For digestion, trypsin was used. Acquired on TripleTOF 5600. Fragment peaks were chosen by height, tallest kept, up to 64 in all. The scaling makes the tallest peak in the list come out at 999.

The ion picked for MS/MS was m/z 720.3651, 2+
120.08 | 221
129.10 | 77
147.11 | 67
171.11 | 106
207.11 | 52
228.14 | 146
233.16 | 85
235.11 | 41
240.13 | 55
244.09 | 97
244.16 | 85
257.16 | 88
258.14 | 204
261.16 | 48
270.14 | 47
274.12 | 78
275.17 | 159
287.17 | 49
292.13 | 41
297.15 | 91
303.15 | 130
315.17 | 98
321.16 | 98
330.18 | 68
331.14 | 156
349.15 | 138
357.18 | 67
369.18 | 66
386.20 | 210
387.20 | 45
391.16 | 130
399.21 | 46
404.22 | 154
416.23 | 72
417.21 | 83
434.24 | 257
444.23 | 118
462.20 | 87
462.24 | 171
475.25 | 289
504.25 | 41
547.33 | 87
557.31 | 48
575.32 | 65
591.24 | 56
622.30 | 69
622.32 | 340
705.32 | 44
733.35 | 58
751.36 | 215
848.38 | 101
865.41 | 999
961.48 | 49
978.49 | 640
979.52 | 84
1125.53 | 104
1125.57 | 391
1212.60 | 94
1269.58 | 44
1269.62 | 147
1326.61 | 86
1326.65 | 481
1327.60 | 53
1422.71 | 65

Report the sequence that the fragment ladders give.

The precursor is at m/z 720.3651, its charge is 2+, and its neutral mass is 1438.716 Da.

y ladder, starting at 19.018 for water plus a proton, read from the C-terminus:
y1 147.11: +128.09 = K
y2 275.17: +128.06 = Q
y3 404.22: +129.05 = E
y4 475.25: +71.03 = A
y5 622.32: +147.07 = F
y6 751.36: +129.04 = E
y7 865.41: +114.05 = N
y8 978.49: +113.08 = L/I
y9 1125.57: +147.08 = F
y10 1212.60: +87.03 = S
y11 1269.62: +57.02 = G
y12 1326.65: +57.03 = G
Step from the last y ion to MH+: 113.07 = L/I

b-ion series, N-terminus onward, starting at 1.007 (a proton):
b2 171.11: +170.10 = possibly A + V, or G + L/I
b3 228.14: +57.03 = G
b4 315.17: +87.03 = S
b5 462.24: +147.07 = F
b6 575.32: +113.08 = L/I

The peptide assignment is IGGSFINEFAEQK, for which the calculated mass is 1438.709 Da. The ladders do not distinguish L from I.

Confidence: 0.99
Fragment assignments:
- Imm-F, 120.08
- y1-H2O, 129.10
- y1, 147.11
- b2, 171.11
- b3, 228.14
- internal FI-CO, 233.16
- internal SF, 235.11
- internal NE, 244.09
- y2-H2O, 257.16
- y2-NH3, 258.14
- internal FI, 261.16
- internal GSF-H2O, 274.12
- y2, 275.17
- a4, 287.17
- internal GSF, 292.13
- b4-H2O, 297.15
- b4, 315.17
- internal GGSF, 349.15
- internal INE, 357.18
- y3-H2O, 386.20
- internal NEF, 391.16
- y3, 404.22
- a5, 434.24
- b5-H2O, 444.23
- b5, 462.24
- y4, 475.25
- internal FINE, 504.25
- a6, 547.33
- b6-H2O, 557.31
- b6, 575.32
- y5, 622.32
- y6-H2O, 733.35
- y6, 751.36
- y7-NH3, 848.38
- y7, 865.41
- y8, 978.49
- y9, 1125.57
- y10, 1212.60
- y11, 1269.62
- y12, 1326.65